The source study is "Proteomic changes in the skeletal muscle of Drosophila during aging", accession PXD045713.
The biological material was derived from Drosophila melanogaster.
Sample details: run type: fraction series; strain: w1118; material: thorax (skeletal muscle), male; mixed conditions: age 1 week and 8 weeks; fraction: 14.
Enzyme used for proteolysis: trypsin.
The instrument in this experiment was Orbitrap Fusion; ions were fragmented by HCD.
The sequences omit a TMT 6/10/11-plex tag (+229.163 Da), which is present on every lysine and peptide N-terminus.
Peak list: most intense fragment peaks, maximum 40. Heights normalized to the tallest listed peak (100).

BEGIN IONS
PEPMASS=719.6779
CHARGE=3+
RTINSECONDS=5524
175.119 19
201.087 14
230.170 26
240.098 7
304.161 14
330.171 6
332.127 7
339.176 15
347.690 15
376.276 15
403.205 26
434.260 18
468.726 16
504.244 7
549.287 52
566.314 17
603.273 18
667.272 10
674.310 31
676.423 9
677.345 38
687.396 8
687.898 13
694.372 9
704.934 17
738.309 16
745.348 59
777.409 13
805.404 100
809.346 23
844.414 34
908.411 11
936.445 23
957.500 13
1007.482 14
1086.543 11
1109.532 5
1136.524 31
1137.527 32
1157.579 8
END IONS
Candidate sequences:
- GFDQQMAELVAASM[Oxidation]EER [99%]
Modified residues: oxidation on M14 | Precursor error: +1.7 ppm | Explained intensity: 77% | From protein: Thioredoxin reductase 1, mitochondrial (Trxr1, P91938) | Neutral mass: 2156.012 Da
Ions assigned:
175.119 → y_1
201.087 → internal-AE
230.170 → intact tag
304.161 → y_2
332.127 → internal-MAE
434.260 → b_2
549.287 → b_3
603.273 → y_5-CH4SO
667.272 → y_5
674.310 → y_6-CH4SO
677.345 → b_4
738.309 → y_6
745.348 → y_7-CH4SO
777.409 → a_5
805.404 → b_5
809.346 → y_7
844.414 → y_8-CH4SO
908.411 → y_8
936.445 → b_6
957.500 → y_9-CH4SO
1007.482 → b_7
1086.543 → y_10-CH4SO
1136.524 → b_8
1137.527 → b_8 iso1
1157.579 → y_11-CH4SO